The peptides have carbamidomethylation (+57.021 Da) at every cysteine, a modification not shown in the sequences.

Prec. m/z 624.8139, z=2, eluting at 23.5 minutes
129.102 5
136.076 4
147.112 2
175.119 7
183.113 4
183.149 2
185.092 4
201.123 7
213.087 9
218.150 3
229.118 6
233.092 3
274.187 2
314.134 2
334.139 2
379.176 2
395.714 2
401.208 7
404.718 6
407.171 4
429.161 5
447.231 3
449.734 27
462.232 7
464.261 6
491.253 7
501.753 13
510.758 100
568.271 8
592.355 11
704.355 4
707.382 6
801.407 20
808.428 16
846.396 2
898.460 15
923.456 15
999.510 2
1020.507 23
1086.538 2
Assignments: {"175.119": "y1 +R", "274.187": "y2 +V", "464.261": "y3 +W[Trp->Kynurenin]", "592.355": "y4 +K", "707.382": "y5 +D", "808.428": "y6 +T", "404.718": "y6^2", "923.456": "y7 +D", "462.232": "y7^2", "1020.507": "y8 +P", "510.758": "y8^2", "568.271": "y9^2 +D", "229.118": "b2 +LD", "447.231": "y3-17", "395.714": "y6-18^2", "501.753": "y8-18^2", "201.123": "a2", "185.092": "internal DP-28", "213.087": "internal DP", "314.134": "internal PDT", "429.161": "internal DPDT"}
Best match: LDPDTDKW[Trp->Kynurenin]VR 90%
Mods: oxidation to kynurenine on W8
Calculated monoisotopic mass: 1247.6146 Da
Precursor mass error: -1.1 ppm
Share of listed intensity explained: 69%
Cleavages seen: 9 of 9
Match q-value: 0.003
From protein: Titin (TTN, Q8WZ42)
Residues: 14849-14858
Protein's organism: Homo sapiens
Order not shown by the fragments: none

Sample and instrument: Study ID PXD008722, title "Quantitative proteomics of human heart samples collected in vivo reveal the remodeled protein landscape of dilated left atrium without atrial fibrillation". The sample analysed here came from Homo sapiens. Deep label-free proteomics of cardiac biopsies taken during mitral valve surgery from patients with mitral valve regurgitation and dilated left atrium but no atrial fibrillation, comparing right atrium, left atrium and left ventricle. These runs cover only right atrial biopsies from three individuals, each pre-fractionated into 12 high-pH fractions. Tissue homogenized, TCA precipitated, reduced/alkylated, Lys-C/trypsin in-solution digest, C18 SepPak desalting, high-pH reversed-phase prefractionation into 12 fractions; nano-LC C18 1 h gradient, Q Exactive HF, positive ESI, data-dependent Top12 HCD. The sample: material: right atrium biopsy; clinical group: mitral valve regurgitation; fraction: 1. Protein cleavage by trypsin. Fragmented using HCD.